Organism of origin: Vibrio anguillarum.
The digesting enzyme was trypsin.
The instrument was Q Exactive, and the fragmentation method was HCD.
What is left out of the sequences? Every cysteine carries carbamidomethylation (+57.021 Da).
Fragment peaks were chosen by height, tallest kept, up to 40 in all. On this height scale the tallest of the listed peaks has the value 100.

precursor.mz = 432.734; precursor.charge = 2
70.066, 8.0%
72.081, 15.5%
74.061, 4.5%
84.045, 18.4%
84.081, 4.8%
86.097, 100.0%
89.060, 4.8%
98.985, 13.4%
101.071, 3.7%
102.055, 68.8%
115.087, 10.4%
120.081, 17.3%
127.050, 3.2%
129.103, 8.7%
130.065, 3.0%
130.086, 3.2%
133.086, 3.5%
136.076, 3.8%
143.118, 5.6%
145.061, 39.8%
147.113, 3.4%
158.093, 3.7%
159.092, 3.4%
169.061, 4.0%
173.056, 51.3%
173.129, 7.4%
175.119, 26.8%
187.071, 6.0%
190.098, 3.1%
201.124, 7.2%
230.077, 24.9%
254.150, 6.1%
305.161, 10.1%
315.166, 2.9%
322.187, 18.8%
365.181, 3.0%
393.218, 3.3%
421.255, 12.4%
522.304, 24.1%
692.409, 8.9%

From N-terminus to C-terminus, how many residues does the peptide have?
The peptide is 7 residues long.

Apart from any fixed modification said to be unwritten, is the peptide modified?
Yes. The peptide carries the following: carbamylation on the N-terminus.

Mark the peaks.
175.12 is y1, 322.19 is y2, 421.26 is y3, 522.30 is y4, 692.41 is y6, 173.06 is b1, 230.08 is b2, 158.09 is y1-NH3, 305.16 is y2-NH3, 145.06 is a1, 315.17 is a3, 173.13 is int TV-CO, 201.12 is int TV, 72.08 is imm. V, 74.06 is imm. T, 84.05 is imm. E-H2O, 86.10 is imm. L/I, 102.06 is imm. E, 120.08 is imm. F

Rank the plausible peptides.
[Carbamyl]-EGLTVFR
Confidence: probable

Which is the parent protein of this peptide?
Aminopeptidase N (EAY07_11180, A0AAW4AYD5), residues 319 to 325; number of other genes with the same peptide: 4.